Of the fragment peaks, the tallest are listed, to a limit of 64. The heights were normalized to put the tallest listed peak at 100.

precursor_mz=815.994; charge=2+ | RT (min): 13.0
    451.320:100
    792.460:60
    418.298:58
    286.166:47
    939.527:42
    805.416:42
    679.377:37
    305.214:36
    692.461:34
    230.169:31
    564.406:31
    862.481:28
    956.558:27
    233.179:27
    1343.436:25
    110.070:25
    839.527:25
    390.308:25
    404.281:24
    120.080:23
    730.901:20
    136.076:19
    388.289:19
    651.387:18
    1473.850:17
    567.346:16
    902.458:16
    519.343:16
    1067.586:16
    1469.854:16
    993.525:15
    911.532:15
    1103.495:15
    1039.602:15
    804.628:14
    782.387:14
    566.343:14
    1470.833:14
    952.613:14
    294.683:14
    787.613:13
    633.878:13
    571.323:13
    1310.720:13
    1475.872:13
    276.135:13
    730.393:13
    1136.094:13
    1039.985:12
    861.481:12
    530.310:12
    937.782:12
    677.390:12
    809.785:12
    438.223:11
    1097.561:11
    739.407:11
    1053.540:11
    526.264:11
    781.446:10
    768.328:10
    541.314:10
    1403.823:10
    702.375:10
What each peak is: 451.32: y1 +K[+304.2071]; 564.41: y2 +I; 692.46: y3 +Q; 839.53: y4 +F; 952.61: y5 +L; 418.30: b1 +[+304.2071]-L; 519.34: b2 +T; 679.38: b3 +C[+57.0215]; 792.46: b4 +L; 939.53: b5 +F; 1067.59: b6 +Q; 390.31: a1; 651.39: a3; 911.53: a5; 120.08: F immonium; 305.21: whole tag
Proposed sequence: [+304.2071]-LTC[+57.0215]LFQIK[+304.2071] (0.99)
Modifications: a TMTpro tag on the N-terminus, carbamidomethylation on C3 and a TMTpro tag on K8
Theoretical neutral mass: 1629.9773 Da
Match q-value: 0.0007
Source protein: Ubiquitin-protein ligase E3C (UBE3C, Q15386)
Neutral mass: 1629.973 Da
Order not fixed by the main ion series: none

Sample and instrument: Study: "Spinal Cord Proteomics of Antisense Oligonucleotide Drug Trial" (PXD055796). The sample comes from Homo sapiens. Conditions of this sample: run type: fraction series; material: spinal cord tissue; extract: high-pH reversed-phase peptide fraction; fraction: 54. Proteins were cut into peptides with trypsin. Instrument and fragmentation method: Orbitrap Astral, HCD.